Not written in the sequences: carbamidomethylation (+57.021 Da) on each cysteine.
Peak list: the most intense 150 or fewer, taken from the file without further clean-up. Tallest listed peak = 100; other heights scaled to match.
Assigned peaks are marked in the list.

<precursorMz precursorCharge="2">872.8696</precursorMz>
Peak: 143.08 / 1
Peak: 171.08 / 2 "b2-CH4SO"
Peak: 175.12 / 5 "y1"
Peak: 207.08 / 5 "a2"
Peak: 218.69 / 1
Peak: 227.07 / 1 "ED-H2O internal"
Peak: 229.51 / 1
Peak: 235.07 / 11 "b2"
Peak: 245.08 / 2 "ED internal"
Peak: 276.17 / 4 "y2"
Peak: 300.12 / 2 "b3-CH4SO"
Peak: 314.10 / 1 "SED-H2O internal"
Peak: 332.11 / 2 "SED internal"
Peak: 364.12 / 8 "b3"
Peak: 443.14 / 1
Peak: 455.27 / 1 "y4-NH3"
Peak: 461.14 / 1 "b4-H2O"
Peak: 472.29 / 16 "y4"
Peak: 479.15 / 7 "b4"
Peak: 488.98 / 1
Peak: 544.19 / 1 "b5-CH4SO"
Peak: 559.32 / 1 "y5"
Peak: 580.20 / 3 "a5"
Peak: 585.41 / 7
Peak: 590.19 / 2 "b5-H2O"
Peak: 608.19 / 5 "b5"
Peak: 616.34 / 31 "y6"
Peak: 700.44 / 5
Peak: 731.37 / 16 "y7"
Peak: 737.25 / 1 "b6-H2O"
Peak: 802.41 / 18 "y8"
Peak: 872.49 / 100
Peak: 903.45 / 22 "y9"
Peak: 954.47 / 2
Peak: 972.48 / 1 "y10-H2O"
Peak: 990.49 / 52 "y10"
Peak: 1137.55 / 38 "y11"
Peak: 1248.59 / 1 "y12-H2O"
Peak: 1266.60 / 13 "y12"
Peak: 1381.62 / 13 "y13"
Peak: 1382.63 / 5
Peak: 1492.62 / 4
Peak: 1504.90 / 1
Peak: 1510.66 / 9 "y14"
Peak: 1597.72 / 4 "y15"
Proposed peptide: M(+15.99)SEDEFSTADGSPVTR
Estimated confidence: 99%
Elemental formula: C70H109N19O31S; Calculated monoisotopic mass: 1743.7258 Da; Share of listed intensity explained: 70%; Bonds covered: 14 of 15; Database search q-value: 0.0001; Protein match: LOW QUALITY PROTEIN: laminin subunit alpha (LOC113499980, A0A7E5W722)

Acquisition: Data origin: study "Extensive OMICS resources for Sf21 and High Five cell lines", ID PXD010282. Species in the dataset: Spodoptera frugiperda and Trichoplusia ni. Recorded for this sample: strain: High Five; material: cells; extract: tryptic peptides, high pH reversed-phase prefractionated; method: MaxQuant Andromeda peak list, HCD FTMS. Digestion enzyme: trypsin. The software merged each recognised isotope cluster into one peak at charge 1.